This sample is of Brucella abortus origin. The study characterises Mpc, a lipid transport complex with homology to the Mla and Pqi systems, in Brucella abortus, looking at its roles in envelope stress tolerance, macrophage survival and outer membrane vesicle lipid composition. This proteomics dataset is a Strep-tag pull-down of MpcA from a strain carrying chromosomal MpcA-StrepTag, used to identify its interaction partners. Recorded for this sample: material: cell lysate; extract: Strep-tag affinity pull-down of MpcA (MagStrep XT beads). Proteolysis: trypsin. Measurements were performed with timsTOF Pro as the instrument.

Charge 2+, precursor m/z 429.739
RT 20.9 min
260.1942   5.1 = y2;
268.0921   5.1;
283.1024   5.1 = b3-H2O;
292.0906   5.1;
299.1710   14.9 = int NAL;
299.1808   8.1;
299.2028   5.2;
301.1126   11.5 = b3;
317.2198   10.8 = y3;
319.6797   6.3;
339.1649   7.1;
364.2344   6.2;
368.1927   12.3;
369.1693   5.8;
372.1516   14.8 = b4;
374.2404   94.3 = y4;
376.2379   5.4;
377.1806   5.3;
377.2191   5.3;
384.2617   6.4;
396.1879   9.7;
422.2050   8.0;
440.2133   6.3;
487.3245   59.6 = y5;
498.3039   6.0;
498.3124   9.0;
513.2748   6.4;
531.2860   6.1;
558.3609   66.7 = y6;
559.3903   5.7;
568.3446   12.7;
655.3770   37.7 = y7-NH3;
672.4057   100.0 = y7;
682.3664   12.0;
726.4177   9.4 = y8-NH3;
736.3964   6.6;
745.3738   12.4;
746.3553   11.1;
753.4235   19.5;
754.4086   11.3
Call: DANALGGLK (0.99)
Modifications: none | Intensity explained: 66% | Bond coverage: 6 of 8 | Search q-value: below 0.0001 | Organism: Brucella abortus | Precursor neutral mass: 857.463 Da